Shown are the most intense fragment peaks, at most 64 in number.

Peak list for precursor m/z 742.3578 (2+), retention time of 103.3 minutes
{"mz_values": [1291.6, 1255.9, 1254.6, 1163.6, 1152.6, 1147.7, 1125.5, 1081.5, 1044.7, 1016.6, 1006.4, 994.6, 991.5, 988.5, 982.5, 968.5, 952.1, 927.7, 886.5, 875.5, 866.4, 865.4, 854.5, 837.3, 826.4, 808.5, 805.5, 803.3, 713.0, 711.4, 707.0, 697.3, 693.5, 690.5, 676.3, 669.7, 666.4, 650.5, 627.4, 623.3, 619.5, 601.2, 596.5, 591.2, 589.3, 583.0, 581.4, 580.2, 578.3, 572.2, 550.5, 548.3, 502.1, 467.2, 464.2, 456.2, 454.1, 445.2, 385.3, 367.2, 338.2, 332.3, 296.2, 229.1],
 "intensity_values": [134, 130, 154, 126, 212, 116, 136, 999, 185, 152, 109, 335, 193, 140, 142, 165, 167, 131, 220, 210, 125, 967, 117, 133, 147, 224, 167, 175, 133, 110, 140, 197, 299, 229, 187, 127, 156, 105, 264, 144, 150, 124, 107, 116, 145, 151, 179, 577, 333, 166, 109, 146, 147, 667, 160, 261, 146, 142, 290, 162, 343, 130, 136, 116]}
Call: ETTASEGDLLEYR
Est. probability: 99%
Modified residues: none
Calculated mass: 1482.6838 Da
Mass error: +11.6 ppm
Cleavages seen: 10 of 12
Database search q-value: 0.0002
Measured neutral mass: 1482.701 Da
Interpreted peaks: 1081.5 is y(9), 865.4 is y(7), 467.2 is y(3), 580.2 is y(4), 338.2 is y(2), 994.6 is y(8), 693.5 is y(5), 385.3 is b(4)-H2O, 627.4 is y(11) 2+, 808.5 is y(6), 886.5 is b(9)-H2O, 1152.6 is y(10), 676.3 is b(7), 581.4 is y(4) 13C, 1291.6 is b(12)-H2O, 332.3 is b(3), 866.4 is y(7) 13C, 601.2 is b(6)-H2O

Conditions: The analysed material came from Leishmania donovani. Recorded for this sample: strain: HU3; material: promastigote cells; time: mid-logarithmic growth phase; medium: RPMI with 10% fetal bovine serum and hemin. enzyme=trypsin. Tandem mass spectra were obtained on LTQ Orbitrap Velos. Fragment tolerance: 0.5 m/z.